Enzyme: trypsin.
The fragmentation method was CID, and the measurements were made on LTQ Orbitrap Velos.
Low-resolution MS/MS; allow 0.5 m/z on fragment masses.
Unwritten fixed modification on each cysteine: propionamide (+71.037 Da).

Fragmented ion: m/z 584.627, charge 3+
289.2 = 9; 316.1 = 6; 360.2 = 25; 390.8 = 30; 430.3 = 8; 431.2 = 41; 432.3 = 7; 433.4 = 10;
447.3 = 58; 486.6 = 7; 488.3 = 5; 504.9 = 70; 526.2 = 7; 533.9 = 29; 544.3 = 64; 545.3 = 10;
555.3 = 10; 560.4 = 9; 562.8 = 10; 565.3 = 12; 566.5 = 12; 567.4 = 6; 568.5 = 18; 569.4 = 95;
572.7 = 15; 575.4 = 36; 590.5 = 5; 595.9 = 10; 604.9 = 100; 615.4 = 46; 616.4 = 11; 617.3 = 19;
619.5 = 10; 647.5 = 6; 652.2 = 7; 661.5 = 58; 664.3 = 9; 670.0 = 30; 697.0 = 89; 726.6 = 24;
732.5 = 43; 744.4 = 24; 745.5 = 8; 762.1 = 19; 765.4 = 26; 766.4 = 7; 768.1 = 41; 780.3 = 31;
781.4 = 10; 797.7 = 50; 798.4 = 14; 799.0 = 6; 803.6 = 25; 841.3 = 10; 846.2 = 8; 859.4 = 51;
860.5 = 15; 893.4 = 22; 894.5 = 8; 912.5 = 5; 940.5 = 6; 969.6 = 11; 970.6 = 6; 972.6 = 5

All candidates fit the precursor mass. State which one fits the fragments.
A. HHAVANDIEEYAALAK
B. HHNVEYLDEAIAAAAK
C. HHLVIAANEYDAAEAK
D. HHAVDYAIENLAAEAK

B - HHNVEYLDEAIAAAAK. Per candidate, the matched b and y ions number 7 for A, 25 for B, 2 for C and 4 for D.

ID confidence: 0.99
Peak labels:
- y3, 289.2
- y4, 360.2
- y5, 431.2
- y6, 544.3
- y7, 615.4
- y8, 744.4
- y9, 859.4
- y9(2+), 430.3
- y10, 972.6
- y11(2+), 568.5
- b4, 488.3
- b5, 617.3
- b6, 780.3
- b6(2+), 390.8
- b7, 893.4
- b7(2+), 447.3
- b8(2+), 504.9
- b9(2+), 569.4
- b10(2+), 604.9
- b11(2+), 661.5
- b12(2+), 697.0
- b13(2+), 732.5
- b14(2+), 768.1
- b15(2+), 803.6
- y15-18(2+), 799.0
- b9-18(2+), 560.4
- b10-18(2+), 595.9
- y5+i, 432.3
- y6+i, 545.3
- y7+i, 616.4
- y8+i, 745.5
- b6+i, 781.4
- y9+i, 860.5
- b7+i, 894.5